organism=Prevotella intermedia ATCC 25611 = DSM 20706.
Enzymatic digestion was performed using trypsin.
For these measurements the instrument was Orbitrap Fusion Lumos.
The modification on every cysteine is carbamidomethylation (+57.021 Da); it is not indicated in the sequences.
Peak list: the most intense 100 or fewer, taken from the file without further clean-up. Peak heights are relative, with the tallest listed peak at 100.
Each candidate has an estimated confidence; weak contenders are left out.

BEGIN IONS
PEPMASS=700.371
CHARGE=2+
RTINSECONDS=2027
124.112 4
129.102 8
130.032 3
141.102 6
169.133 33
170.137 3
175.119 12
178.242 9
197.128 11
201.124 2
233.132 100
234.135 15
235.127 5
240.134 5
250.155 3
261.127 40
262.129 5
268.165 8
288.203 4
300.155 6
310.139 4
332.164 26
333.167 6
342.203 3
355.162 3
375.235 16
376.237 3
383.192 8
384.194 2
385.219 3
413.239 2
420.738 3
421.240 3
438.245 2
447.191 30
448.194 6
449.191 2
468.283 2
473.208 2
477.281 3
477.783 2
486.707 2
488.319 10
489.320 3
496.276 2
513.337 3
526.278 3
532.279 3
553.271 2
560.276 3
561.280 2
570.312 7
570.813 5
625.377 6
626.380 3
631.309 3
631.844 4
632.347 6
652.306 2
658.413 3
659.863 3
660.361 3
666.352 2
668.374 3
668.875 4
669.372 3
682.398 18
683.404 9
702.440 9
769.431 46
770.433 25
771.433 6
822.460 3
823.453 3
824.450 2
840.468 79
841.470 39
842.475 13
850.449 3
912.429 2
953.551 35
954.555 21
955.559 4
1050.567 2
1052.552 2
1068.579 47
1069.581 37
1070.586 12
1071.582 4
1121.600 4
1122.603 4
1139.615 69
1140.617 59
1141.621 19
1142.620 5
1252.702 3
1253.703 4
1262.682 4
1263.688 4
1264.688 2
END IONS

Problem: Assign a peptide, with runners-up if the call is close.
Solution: M[+15.9949]IADIASGHISIR
Reliability: high, 99%

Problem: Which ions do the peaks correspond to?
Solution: 175.119 -> y1, 197.128 -> b2-CH4SO, 201.124 -> int. IS, 233.132 -> a2, 234.135 -> a2 isotope, 261.127 -> b2, 262.129 -> b2 isotope, 268.165 -> b3-CH4SO, 288.203 -> y2, 300.155 -> int. IAD, 332.164 -> b3, 333.167 -> b3 isotope, 375.235 -> y3, 376.237 -> y3 isotope, 383.192 -> b4-CH4SO, 384.194 -> b4-CH4SO isotope, 385.219 -> y7++, 413.239 -> int. IADI, 420.738 -> y8++, 421.240 -> y8++ isotope, 447.191 -> b4, 448.194 -> b4 isotope, 477.281 -> y9++, 477.783 -> y9++ isotope, 488.319 -> y4, 489.320 -> y4 isotope, 496.276 -> b5-CH4SO, 526.278 -> y10-NH3++, 532.279 -> a5, 560.276 -> b5, 561.280 -> b5 isotope, 570.312 -> y11++, 570.813 -> y11++ isotope, 625.377 -> y5, 626.380 -> y5 isotope, 631.309 -> b6, 668.374 -> precursor-CH4SO++, 668.875 -> precursor-CH4SO++ isotope, 669.372 -> precursor-CH4SO++ 2nd isotope, 682.398 -> y6, 683.404 -> y6 isotope, 769.431 -> y7, 770.433 -> y7 isotope, 771.433 -> y7 2nd isotope, 822.460 -> y8-H2O, 840.468 -> y8, 841.470 -> y8 isotope, 842.475 -> y8 2nd isotope, 912.429 -> b9, 953.551 -> y9, 954.555 -> y9 isotope, 955.559 -> y9 2nd isotope, 1050.567 -> y10-H2O, 1068.579 -> y10, 1069.581 -> y10 isotope, 1070.586 -> y10 2nd isotope, 1071.582 -> y10 3rd isotope, 1121.600 -> y11-H2O, 1122.603 -> y11-H2O isotope, 1139.615 -> y11, 1140.617 -> y11 isotope, 1141.621 -> y11 2nd isotope, 1142.620 -> y11 3rd isotope, 1252.702 -> y12, 1253.703 -> y12 isotope

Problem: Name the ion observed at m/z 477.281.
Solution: m/z 477.281 is due to y9++, that is, the last 9 residues (IASGHISIR), charge 2+.

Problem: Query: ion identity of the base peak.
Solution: You are looking at a2 at m/z 233.132, which corresponds to the first 2 residues (MI), charge 1+, minus CO.

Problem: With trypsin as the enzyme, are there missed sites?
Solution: No.

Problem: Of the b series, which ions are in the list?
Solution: b2, b3, b4, b5, b6 and b9.